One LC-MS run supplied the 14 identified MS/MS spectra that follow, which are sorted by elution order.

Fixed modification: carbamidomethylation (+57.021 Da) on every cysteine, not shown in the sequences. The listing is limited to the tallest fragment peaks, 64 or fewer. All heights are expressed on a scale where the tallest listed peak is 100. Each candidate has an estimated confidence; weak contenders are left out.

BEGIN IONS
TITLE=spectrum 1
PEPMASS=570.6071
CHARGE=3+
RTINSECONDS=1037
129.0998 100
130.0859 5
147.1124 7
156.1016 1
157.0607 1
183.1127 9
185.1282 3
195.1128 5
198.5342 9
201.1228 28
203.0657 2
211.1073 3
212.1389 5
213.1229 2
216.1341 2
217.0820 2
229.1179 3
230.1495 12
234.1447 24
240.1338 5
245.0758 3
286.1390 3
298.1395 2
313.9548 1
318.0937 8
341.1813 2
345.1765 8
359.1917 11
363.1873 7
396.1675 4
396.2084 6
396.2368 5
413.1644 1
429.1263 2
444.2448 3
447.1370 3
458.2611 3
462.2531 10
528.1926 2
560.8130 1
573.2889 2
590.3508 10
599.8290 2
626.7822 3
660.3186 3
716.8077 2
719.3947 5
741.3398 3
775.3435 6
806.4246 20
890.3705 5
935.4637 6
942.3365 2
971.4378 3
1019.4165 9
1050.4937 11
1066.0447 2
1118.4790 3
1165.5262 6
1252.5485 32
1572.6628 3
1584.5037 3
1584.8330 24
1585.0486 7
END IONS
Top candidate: TKEVSDDESEKVESK, 99%
Modifications: none
Intensity explained: 53%
Organism: Schistosoma mansoni
Annotation: 147.11: y1, 234.14: y2, 363.19: y3, 462.25: y4, 590.35: y5, 719.39: y6, 806.42: y7, 935.46: y8, 1050.49: y9, 1165.53: y10, 1252.55: y11, 626.78: y11 2+, 230.15: b2, 359.19: b3, 458.26: b4, 660.32: b6, 775.34: b7, 130.09: y1-NH3, 216.13: y2-H2O, 345.18: y3-H2O, 444.24: y4-H2O, 212.14: b2-H2O, 213.12: b2-NH3, 341.18: b3-H2O, 201.12: internal-EV-CO, 203.07: internal-SD, 211.11: internal-EV-H2O, 217.08: internal-ES, 229.12: internal-EV, 245.08: internal-DE, 318.09: internal-SDD, 447.14: internal-SDDE

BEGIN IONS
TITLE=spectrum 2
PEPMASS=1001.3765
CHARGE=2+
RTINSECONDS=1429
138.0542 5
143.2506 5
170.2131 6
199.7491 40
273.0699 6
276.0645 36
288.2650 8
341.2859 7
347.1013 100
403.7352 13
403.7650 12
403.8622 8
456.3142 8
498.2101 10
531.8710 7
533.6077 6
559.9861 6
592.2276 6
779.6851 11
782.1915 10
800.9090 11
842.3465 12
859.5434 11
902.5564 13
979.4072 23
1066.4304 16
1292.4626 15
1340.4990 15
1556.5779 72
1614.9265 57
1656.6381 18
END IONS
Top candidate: CDAVSECNSHNTECYR, 99%
Modifications: only the fixed ones
Intensity explained: 50%
Annotation: 498.21: y3, 842.35: y6, 979.41: y7, 1066.43: y8, 1340.50: y10, 1556.58: y12, 276.06: b2, 347.10: b3

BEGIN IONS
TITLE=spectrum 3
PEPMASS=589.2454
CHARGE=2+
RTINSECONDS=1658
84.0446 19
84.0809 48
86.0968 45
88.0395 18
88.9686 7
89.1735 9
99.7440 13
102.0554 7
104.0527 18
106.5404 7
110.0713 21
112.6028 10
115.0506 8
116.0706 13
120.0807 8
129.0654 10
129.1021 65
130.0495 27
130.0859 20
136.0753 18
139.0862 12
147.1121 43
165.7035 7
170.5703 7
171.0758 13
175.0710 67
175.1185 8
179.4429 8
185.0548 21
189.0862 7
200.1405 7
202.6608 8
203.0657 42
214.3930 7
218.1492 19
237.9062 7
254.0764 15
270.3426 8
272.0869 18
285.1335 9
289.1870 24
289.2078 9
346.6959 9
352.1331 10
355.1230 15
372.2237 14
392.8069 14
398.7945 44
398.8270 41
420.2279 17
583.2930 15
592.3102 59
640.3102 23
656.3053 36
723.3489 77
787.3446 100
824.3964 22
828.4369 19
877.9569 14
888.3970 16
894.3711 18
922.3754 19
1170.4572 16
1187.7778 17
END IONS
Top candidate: DSSTM[Oxidation]GYMAAK, 95%
Modifications: oxidation on M5
Intensity explained: 52%
Annotation: 147.11: y1, 218.15: y2, 289.19: y3, 420.23: y4, 583.29: y5, 640.31: y6, 787.34: y7, 888.40: y8, 203.07: b2, 129.10: y1-H2O, 130.09: y1-NH3, 200.14: y2-H2O, 723.35: y7-CH4SO, 824.40: y8-CH4SO, 185.05: b2-H2O, 272.09: b3-H2O, 88.04: a1, 175.07: a2, 352.13: internal-GYM, 84.08: immonium K-NH3, 104.05: immonium M, 136.08: immonium Y

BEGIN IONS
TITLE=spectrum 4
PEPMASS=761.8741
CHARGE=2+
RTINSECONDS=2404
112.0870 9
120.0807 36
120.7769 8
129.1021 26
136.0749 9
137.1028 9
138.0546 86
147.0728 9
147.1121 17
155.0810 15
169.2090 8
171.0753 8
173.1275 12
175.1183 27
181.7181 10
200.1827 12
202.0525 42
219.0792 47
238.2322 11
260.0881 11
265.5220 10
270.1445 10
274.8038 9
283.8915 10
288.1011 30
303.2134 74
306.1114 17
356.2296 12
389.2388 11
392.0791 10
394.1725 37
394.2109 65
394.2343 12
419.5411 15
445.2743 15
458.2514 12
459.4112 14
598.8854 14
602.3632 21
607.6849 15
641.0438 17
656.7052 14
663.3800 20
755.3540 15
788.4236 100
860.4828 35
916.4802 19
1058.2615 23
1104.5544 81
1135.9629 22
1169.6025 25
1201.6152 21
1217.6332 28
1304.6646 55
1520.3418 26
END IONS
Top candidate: AM[Oxidation]SLDETNLSAQVK, 90%
Modifications: oxidation on M2
Intensity explained: 28%
Organism: Schistosoma mansoni
Annotation: 147.11: y1, 445.27: y4, 860.48: y8, 1104.55: y10, 1217.63: y11, 1304.66: y12, 219.08: b2, 306.11: b3, 129.10: y1-H2O, 356.23: y3-H2O, 155.08: b2-CH4SO, 288.10: b3-H2O

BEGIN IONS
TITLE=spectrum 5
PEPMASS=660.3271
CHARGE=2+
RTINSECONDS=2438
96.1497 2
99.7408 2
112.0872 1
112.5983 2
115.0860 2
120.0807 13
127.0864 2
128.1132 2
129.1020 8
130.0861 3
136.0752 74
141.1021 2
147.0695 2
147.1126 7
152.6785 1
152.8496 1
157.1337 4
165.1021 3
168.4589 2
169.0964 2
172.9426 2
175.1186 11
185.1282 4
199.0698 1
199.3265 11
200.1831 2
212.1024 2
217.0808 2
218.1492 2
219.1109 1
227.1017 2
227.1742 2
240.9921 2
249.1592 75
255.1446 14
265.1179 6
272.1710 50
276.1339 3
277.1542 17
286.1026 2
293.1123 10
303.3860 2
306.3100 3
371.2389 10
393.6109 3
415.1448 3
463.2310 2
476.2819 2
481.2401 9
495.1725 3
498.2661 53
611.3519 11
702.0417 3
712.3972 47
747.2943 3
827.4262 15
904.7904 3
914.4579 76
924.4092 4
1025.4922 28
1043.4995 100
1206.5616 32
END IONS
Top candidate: IYESDTLPEPR, 99%
Modifications: none
Intensity explained: 83%
Organism: Schistosoma mansoni
Annotation: 175.12: y1, 272.17: y2, 498.27: y4, 611.35: y5, 712.40: y6, 827.43: y7, 914.46: y8, 1043.50: y9, 1206.56: y10, 277.15: b2, 255.14: y2-NH3, 481.24: y4-NH3, 1025.49: y9-H2O, 249.16: a2, 199.07: internal-ES-H2O, 217.08: internal-ES, 227.10: internal-PE, 265.12: internal-YE-CO, 293.11: internal-YE, 495.17: internal-YESD, 112.09: immonium R-NH3, 136.08: immonium Y

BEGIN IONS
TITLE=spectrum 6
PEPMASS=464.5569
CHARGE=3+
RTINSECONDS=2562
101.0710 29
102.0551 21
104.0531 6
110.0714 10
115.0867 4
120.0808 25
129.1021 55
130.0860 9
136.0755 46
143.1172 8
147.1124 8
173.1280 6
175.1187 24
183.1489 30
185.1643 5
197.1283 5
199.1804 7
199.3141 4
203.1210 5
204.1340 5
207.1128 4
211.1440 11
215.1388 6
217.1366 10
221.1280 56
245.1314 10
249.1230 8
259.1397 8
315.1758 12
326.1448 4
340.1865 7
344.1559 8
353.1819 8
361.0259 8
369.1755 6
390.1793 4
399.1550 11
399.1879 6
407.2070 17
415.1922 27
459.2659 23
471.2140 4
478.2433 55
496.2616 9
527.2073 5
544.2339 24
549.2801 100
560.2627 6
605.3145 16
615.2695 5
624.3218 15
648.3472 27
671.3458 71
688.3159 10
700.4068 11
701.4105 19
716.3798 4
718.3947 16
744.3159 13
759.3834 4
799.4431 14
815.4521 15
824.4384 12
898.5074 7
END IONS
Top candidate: QTNDIVNVSNCK, 85%
Modifications: only the fixed ones
Intensity explained: 18%
Organism: Schistosoma mansoni
Annotation: 147.11: y1, 344.16: b3, 671.35: b6, 129.10: y1-H2O, 130.09: y1-NH3, 326.14: b3-H2O, 101.07: a1

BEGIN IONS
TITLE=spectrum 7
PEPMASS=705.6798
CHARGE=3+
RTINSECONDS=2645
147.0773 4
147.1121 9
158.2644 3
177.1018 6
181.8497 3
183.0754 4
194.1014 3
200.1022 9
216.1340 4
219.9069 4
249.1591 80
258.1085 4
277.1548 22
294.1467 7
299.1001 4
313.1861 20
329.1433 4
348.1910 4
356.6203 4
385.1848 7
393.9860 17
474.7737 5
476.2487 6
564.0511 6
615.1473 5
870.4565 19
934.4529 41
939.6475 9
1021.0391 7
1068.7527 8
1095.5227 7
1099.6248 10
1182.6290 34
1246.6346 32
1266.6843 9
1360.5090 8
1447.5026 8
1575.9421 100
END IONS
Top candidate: YIAQEYTPSKPDVESLM[Oxidation]K, 90%
Modifications: oxidation on M17
Intensity explained: 52%
Annotation: 147.11: y1, 294.15: y2, 934.45: y8, 1246.63: y11, 277.15: b2, 348.19: b3, 476.25: b4, 870.46: y8-CH4SO, 1182.63: y11-CH4SO, 249.16: a2, 313.19: internal-IAQ, 329.14: internal-AQE

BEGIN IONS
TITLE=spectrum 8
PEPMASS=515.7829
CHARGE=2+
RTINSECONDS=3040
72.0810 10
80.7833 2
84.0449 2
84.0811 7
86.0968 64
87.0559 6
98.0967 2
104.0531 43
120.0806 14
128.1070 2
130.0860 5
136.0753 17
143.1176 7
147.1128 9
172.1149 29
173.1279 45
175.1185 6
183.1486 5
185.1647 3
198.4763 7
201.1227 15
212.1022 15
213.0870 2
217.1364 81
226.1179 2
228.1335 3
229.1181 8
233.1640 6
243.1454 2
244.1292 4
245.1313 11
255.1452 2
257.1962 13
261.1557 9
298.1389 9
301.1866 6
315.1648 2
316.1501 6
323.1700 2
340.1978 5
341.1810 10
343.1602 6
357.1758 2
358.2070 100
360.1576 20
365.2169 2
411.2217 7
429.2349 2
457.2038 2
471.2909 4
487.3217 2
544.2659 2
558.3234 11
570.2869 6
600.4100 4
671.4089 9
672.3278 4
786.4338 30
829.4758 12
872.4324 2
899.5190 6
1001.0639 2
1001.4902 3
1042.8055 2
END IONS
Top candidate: MLDISIPNK, 99%
Modifications: none
Intensity explained: 65%
Annotation: 147.11: y1, 261.16: y2, 358.21: y3, 471.29: y4, 558.32: y5, 671.41: y6, 786.43: y7, 899.52: y8, 245.13: b2, 360.16: b3, 130.09: y1-NH3, 243.15: y2-H2O, 244.13: y2-NH3, 340.20: y3-H2O, 341.18: y3-NH3, 217.14: a2, 212.10: internal-PN, 229.12: internal-LD, 298.14: internal-DIS-H2O, 316.15: internal-DIS, 429.23: internal-LDIS, 84.08: immonium K-NH3, 86.10: immonium L/I, 87.06: immonium N, 104.05: immonium M
Probably co-isolated: SINDINLLK (2+, m/z 515.30): 201.12: b2, 315.16: b3, 487.32: y4, 600.41: y5, 829.48: y7

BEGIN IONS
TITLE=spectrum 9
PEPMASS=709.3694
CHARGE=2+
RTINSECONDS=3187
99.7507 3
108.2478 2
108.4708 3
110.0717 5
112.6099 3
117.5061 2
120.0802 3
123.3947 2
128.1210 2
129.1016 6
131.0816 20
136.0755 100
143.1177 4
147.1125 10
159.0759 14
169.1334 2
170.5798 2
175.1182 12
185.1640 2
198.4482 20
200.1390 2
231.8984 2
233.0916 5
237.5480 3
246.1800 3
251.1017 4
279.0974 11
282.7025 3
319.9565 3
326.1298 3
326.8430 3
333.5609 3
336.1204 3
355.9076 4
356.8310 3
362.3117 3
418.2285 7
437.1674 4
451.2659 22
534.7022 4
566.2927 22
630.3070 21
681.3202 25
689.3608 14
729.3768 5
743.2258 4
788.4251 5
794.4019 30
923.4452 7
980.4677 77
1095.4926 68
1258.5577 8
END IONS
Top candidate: [Gln->pyro-Glu]-QIIVDHVPDDGVK, 90%
Modifications: cyclisation to pyroglutamate on the N-terminus
Intensity explained: 13%
Annotation: 147.11: y1, 246.18: y2, 418.23: y4, 630.31: y6, 729.38: y7, 689.36: b6, 788.43: b7, 129.10: y1-H2O, 110.07: immonium H
Probably co-isolated: SAYDGELDDIYR (2+, m/z 708.82): 159.08: b2, 175.12: y1, 437.17: b4, 451.27: y3, 566.29: y4, 681.32: y5, 794.40: y6, 923.45: y7, 980.47: y8, 1095.49: y9, 1258.56: y10

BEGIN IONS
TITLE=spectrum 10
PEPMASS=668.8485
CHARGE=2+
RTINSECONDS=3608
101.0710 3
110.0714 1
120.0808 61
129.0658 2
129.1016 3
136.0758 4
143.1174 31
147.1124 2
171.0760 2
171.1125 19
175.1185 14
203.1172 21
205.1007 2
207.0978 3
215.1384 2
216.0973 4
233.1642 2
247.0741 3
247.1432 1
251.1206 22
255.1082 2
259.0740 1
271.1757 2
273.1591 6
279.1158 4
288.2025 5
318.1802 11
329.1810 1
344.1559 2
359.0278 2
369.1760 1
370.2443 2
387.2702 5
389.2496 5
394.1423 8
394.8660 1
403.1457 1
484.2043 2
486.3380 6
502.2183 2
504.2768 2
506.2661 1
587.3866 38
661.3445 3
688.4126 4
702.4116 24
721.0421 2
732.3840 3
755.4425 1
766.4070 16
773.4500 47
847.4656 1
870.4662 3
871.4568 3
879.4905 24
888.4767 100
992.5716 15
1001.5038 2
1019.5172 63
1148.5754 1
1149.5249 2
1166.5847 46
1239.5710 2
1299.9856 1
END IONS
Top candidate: AVFMDADTVVLR, 99%
Modifications: none
Intensity explained: 77%
Organism: Schistosoma mansoni
Annotation: 175.12: y1, 288.20: y2, 387.27: y3, 486.34: y4, 587.39: y5, 702.41: y6, 773.45: y7, 888.48: y8, 1019.52: y9, 1166.58: y10, 171.11: b2, 318.18: b3, 271.18: y2-NH3, 370.24: y3-NH3, 755.44: y7-H2O, 870.47: y8-H2O, 871.46: y8-NH3, 1001.50: y9-H2O, 1148.58: y10-H2O, 143.12: a2, 247.07: internal-MD, 247.14: internal-VF, 251.12: internal-FM-CO, 279.12: internal-FM, 394.14: internal-FMD, 403.15: internal-DADT, 120.08: immonium F
Probably co-isolated: GASGALLVYDITR (2+, m/z 668.36): 129.07: b2, 216.10: b3, 344.16: b5, 389.25: y3, 504.28: y4, 766.41: y6, 879.49: y7, 992.57: y8

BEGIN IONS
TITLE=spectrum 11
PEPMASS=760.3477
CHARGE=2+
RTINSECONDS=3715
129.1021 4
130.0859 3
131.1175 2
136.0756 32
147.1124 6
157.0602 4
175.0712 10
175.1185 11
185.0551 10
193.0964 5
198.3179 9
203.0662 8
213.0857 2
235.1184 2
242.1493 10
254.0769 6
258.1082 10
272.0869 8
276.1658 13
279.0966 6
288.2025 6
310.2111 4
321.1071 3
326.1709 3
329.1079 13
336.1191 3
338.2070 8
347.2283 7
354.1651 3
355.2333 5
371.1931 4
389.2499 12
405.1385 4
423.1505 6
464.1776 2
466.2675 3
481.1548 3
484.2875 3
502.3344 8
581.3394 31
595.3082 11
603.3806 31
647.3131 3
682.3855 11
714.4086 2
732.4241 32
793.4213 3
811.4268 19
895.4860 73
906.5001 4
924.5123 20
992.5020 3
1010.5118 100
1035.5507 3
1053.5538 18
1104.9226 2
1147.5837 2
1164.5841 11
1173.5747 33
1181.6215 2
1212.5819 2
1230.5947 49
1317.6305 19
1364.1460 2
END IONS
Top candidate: DSSGYDYETLLTR, 99%
Modifications: none
Intensity explained: 65%
Organism: Schistosoma mansoni
Annotation: 175.12: y1, 276.17: y2, 389.25: y3, 502.33: y4, 603.38: y5, 732.42: y6, 895.49: y7, 1010.51: y8, 1173.57: y9, 1230.59: y10, 1317.63: y11, 203.07: b2, 714.41: y6-H2O, 992.50: y8-H2O, 1212.58: y10-H2O, 185.06: b2-H2O, 272.09: b3-H2O, 329.11: b4-H2O, 175.07: a2, 279.10: internal-YD, 336.12: internal-GYD, 423.15: internal-SGYD, 136.08: immonium Y

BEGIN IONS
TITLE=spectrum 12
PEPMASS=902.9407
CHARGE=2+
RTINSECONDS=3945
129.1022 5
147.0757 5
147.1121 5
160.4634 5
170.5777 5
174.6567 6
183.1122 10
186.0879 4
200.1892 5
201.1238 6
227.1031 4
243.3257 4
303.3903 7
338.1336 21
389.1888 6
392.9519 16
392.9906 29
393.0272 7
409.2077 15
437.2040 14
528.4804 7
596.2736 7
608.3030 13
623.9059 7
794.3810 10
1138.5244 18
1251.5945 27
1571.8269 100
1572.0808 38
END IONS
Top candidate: EPEVVINTEWGAFGEK, 90%
Modifications: none
Intensity explained: 29%
Organism: Schistosoma mansoni
Annotation: 147.11: y1, 608.30: y6, 794.38: y7, 1138.52: y10, 1251.59: y11, 227.10: b2, 129.10: y1-H2O, 338.13: b3-H2O, 437.20: b4-H2O

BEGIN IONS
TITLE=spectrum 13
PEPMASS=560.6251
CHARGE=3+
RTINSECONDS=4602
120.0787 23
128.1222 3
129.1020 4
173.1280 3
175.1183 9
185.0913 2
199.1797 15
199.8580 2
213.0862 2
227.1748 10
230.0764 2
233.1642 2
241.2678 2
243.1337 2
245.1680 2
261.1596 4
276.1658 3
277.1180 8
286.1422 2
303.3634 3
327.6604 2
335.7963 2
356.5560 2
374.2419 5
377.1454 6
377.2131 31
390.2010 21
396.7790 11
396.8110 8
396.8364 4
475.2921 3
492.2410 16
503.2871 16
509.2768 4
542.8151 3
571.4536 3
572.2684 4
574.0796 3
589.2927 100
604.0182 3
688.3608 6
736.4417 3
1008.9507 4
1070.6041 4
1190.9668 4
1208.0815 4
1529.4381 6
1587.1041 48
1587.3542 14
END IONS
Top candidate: IIFELFNDVPDTTR, 99%
Modifications: none
Intensity explained: 66%
Organism: Schistosoma mansoni
Annotation: 175.12: y1, 276.17: y2, 377.21: y3, 492.24: y4, 589.29: y5, 688.36: y6, 227.17: b2, 374.24: b3, 503.29: b4, 572.27: y5-NH3, 286.14: y5-H2O 2+, 199.18: a2, 475.29: a4, 185.09: internal-PD-CO, 213.09: internal-PD, 230.08: internal-ND, 233.16: internal-IF-CO, 243.13: internal-EL, 261.16: internal-IF, 277.12: internal-FE, 377.15: internal-FND, 390.20: internal-IFE, 120.08: immonium F

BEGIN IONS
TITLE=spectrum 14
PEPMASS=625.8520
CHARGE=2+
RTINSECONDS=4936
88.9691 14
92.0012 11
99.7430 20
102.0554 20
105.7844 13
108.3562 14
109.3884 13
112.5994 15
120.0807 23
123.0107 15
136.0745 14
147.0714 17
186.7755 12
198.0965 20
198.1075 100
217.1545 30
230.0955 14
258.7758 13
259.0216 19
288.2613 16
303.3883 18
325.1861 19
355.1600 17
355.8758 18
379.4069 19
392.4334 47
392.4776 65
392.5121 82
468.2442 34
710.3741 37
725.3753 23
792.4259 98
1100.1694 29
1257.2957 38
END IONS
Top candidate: NPLPQELLEVV, 90%
Modifications: none
Intensity explained: 18%
Organism: Schistosoma mansoni
Annotation: 217.15: y2, 325.19: b3, 792.43: b7, 102.06: immonium E

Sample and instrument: Species of origin: Schistosoma mansoni. Sample details: material: esophageal fragment of adult worm; time: adult, 45 days after mouse infection. Peptides were generated by digestion with trypsin. Instrument | Q Exactive HF.